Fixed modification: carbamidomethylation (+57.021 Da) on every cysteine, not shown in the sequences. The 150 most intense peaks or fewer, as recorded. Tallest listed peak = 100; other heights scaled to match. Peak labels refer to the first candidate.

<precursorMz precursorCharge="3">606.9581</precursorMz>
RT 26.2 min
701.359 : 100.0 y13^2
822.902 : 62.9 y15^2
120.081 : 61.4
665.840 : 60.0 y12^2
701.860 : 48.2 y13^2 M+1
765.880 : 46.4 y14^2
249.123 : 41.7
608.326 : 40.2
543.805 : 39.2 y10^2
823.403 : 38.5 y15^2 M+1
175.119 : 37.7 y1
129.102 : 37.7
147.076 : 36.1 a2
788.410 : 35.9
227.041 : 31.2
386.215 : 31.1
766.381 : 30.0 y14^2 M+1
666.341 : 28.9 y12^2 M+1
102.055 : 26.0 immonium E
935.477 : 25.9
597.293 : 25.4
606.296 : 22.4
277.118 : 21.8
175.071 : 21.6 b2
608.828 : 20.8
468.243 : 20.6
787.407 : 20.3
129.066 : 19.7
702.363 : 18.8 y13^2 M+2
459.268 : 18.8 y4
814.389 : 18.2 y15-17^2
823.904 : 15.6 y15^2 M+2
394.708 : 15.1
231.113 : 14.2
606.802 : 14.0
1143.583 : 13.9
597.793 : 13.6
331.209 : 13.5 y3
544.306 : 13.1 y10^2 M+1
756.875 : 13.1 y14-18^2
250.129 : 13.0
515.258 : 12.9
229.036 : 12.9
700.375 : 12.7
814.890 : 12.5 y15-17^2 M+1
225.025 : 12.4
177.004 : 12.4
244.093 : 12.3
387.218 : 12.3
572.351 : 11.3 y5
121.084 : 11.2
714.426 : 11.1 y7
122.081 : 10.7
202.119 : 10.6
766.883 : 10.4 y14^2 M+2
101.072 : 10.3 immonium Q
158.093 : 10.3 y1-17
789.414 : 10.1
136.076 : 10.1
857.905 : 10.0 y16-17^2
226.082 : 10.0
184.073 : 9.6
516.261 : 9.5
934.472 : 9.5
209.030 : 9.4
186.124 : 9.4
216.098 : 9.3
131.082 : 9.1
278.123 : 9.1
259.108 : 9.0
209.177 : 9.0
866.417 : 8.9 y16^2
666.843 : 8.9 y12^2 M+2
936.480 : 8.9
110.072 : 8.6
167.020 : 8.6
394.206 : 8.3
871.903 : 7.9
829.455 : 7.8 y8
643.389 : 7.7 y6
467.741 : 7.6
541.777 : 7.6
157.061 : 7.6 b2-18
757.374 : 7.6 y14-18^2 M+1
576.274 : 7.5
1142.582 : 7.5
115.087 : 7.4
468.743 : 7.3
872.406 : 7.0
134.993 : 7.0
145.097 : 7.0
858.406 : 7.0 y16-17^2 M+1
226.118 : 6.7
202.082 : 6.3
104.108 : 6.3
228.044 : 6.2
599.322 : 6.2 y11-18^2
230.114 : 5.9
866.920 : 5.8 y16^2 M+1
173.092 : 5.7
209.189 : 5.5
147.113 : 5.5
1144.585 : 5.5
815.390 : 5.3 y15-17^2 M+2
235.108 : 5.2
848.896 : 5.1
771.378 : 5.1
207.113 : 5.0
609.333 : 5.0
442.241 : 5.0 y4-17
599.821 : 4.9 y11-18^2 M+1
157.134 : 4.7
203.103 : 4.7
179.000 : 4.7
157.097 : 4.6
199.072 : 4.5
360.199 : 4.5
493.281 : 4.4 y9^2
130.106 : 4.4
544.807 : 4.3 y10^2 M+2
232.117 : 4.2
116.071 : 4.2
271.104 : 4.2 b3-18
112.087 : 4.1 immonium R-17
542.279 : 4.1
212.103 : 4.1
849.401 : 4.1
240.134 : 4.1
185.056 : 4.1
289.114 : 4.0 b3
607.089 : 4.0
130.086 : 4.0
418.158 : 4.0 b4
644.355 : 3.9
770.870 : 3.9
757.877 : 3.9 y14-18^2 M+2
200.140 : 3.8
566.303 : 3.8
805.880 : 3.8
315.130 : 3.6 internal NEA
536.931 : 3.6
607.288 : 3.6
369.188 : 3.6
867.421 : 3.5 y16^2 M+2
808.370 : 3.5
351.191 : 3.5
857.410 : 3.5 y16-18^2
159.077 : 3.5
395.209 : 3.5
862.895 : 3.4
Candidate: SSNEADETRDAAIQGVR
Match probability: 0.99
Next best: none in contention
Modifications: none
Theoretical neutral mass: 1817.8504 Da
Error: +1.1 ppm
Explained intensity: 45%
Bond coverage: 14 of 16
Observed mass: 1817.852 Da
Order not shown by the fragments: D6-E7, G15-V16
Probable second peptide in the scan: EFFSGKEPNR/2 at m/z 605.80, with b2 277.118; y3 386.215; y4 515.258; y6 700.375; y7 787.407; y8 934.472

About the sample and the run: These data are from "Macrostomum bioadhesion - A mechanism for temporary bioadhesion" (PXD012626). The origin of the sample is Macrostomum lignano. Recorded for this sample: strain: DV1. Protease used: trypsin. Spectra were recorded on Q Exactive using HCD fragmentation.